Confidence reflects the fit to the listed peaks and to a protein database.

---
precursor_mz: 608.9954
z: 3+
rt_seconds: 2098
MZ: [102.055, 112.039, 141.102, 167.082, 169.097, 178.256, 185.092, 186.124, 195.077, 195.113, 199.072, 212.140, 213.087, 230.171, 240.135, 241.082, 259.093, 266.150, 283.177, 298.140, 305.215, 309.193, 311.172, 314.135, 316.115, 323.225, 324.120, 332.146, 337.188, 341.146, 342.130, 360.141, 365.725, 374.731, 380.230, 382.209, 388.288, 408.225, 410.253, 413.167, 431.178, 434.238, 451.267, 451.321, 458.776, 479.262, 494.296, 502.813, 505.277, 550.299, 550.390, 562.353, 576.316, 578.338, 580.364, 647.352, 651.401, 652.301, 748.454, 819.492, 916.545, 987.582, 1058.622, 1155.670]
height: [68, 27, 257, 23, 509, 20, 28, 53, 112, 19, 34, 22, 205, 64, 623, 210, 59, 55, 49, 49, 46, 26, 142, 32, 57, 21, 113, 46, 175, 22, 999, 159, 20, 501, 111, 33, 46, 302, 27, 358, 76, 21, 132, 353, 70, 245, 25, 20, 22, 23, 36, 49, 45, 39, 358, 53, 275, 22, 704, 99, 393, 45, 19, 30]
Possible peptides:
1. (ac)-SETAPAAPAAPAPAEK(tmtpro) - 99%
Modifications: acetylation on the N-terminus and a TMTpro tag on K16; Formula: C74[13C]7H130N18[15N]2O27; Theoretical neutral mass: 1823.9590 Da; Intensity explained: 84%; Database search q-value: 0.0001; Source protein: Histone H1.4 (H1-4, P43274); Residues: 2-17; Organism: Mus musculus; Neutral mass: 1823.964 Da; Order taken from the database: S1-E2, P5-A7
Explained peaks: 102.055 is a1; 141.102 is int(AP-CO); 169.097 is int(AP); 240.135 is int(APA); 241.082 is b2-H2O; 259.093 is b2; 266.150 is int(PAP); 298.140 is int(PAE); 305.215 is intact tag; 311.172 is int(APAA); 332.146 is a3; 337.188 is int(PAAP); 342.130 is b3-H2O; 360.141 is b3; 365.725 is y4-H2O++; 374.731 is y4++; 408.225 is int(PAAPA); 410.253 is y5++; 413.167 is b4-H2O; 431.178 is b4; 451.321 is y1; 458.776 is y6++; 479.262 is int(PAAPAA); 494.296 is y7++; 505.277 is int(PAAPAP); 562.353 is y2-H2O; 578.338 is y9++; 580.364 is y2; 651.401 is y3; 652.301 is b7-H2O; 748.454 is y4; 819.492 is y5; 916.545 is y6; 987.582 is y7; 1058.622 is y8; 1155.670 is y9

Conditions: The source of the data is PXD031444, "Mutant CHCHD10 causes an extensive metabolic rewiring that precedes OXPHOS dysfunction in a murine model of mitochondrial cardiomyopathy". Sample: Mus musculus. Recorded for this sample: material: heart. Cleaved with trypsin. The instrument in this experiment was Orbitrap Fusion Lumos; ions were fragmented by HCD.